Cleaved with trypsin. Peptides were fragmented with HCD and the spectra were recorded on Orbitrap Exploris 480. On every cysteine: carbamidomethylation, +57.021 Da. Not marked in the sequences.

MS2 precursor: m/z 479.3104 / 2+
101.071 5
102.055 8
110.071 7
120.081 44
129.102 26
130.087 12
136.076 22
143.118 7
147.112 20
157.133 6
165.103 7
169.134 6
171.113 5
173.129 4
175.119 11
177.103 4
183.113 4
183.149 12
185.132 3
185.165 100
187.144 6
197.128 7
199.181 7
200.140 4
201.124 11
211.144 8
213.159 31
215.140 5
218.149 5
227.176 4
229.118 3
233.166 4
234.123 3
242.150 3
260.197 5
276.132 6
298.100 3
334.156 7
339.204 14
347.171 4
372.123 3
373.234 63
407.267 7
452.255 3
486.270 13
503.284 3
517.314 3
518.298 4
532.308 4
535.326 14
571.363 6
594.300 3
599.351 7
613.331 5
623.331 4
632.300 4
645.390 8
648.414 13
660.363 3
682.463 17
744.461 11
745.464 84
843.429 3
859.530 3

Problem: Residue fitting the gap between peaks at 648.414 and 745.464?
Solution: A difference of 97.050 is observed; it matches proline (P), residue mass 97.053.

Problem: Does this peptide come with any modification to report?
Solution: No modifications to list.

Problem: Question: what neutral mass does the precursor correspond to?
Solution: The neutral mass is 956.606 Da, from (m/z − 1.00728) × 2.

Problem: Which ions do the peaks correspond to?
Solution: y1 at 147.112, y2 at 260.197, y3 at 407.267, y4 at 535.326, y5 at 648.414, y6 at 745.464, y6++ at 373.234, b2 at 213.159, y1-H2O at 129.102, y1-NH3 at 130.087, y4-H2O at 517.314, y4-NH3 at 518.298, a2 at 185.165, internal VP-CO at 169.134, internal PL-CO at 183.149, internal VP at 197.128, internal PL at 211.144, internal LQ at 242.150, internal QF at 276.132, internal PLQ at 339.204, internal PLQF at 486.270, Imm-Q at 101.071, Imm-F at 120.081

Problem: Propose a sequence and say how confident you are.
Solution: IVPLQFLK (highly likely) or IVPIQFLK (less likely)
These differ only by I and L, which have the same mass.

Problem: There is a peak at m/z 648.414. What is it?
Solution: The annotation at m/z 648.414 is y5, which stands for the last 5 residues (LQFLK), charge 1+.